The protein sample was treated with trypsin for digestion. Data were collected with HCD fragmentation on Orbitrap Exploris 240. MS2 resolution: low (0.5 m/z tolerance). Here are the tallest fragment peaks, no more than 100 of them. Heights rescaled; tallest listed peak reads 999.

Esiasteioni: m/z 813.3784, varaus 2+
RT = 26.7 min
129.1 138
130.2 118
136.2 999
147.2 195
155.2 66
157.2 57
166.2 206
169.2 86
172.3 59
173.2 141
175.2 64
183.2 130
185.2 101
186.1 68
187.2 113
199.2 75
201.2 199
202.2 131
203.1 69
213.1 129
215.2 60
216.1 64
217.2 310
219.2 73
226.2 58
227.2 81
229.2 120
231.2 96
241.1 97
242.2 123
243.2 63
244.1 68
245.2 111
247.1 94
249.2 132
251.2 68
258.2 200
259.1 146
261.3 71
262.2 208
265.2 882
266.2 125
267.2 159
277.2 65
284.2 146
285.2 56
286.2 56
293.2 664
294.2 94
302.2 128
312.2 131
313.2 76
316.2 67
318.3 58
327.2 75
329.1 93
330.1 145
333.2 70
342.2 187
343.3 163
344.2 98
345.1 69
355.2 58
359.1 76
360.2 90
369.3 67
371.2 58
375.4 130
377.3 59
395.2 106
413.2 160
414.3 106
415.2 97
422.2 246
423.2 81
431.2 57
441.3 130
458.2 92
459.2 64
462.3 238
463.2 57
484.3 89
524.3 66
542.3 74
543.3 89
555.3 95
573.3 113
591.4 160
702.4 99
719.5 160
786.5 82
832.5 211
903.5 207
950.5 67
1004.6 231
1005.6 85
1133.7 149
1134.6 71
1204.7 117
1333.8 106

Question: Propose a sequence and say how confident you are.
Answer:
* YEEAETALQESLDK, probability 99%

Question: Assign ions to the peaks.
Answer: 147.2 [y1], 262.2 [y2], 375.4 [y3], 462.3 [y4], 591.4 [y5], 719.5 [y6], 832.5 [y7], 903.5 [y8], 1004.6 [y9], 1133.7 [y10], 1204.7 [y11], 1333.8 [y12], 293.2 [b2], 422.2 [b3], 129.1 [y1-H2O], 244.1 [y2-H2O], 245.2 [y2-NH3], 702.4 [y6-NH3], 265.2 [a2], 423.2 [b3 isotope], 463.2 [y4 isotope], 1005.6 [y9 isotope], 1134.6 [y10 isotope]

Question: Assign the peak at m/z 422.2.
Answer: mz=422.2; ion=b3; description=the first 3 residues (YEE), charge 1+